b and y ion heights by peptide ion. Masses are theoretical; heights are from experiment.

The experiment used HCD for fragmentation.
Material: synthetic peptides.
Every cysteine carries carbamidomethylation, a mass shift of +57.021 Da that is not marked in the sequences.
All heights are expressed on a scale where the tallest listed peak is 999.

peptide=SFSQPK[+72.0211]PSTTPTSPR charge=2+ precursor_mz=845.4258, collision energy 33
175.119 58 y1
235.108 229 b2
272.172 36 y2
322.140 50 b3
359.204 18 y3
450.198 19 b4
472.246 24 y9++
557.304 108 y5
572.304 31 y10++
620.830 131 y11++
658.352 45 y6
747.367 30 b6
759.400 22 y7
846.432 33 y8
943.484 999 y9
1032.500 16 b9
1143.600 53 y10
1240.653 841 y11
1455.744 24 y13

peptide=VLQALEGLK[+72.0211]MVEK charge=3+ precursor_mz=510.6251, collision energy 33
147.113 419 y1
213.160 211 b2
276.155 381 y2
341.218 307 b3
353.694 47 y5++
375.224 298 y3
412.255 397 b4
506.264 537 y4
525.340 122 b5
692.381 154 b12++
706.380 999 y5
711.404 84 b7
819.464 128 y6
876.486 532 y7
1005.529 226 y8
1118.613 56 y9
1189.650 48 y10

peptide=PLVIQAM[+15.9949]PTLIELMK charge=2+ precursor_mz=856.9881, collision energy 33
147.113 90 y1
211.144 999 b2
278.153 83 y2
310.213 724 b3
391.237 74 y3
423.297 103 b4
472.778 9 y8++
520.280 138 y4
551.355 62 b5
622.392 77 b6
633.364 78 y5
746.448 40 y6
769.428 68 b7
847.496 20 y7
866.480 6 b8
944.549 351 y8
967.528 10 b9
1080.612 34 b10
1091.584 63 y9
1162.621 124 y10
1193.696 7 b11
1290.680 86 y11
1322.739 23 b12
1403.764 88 y12
1502.832 25 y13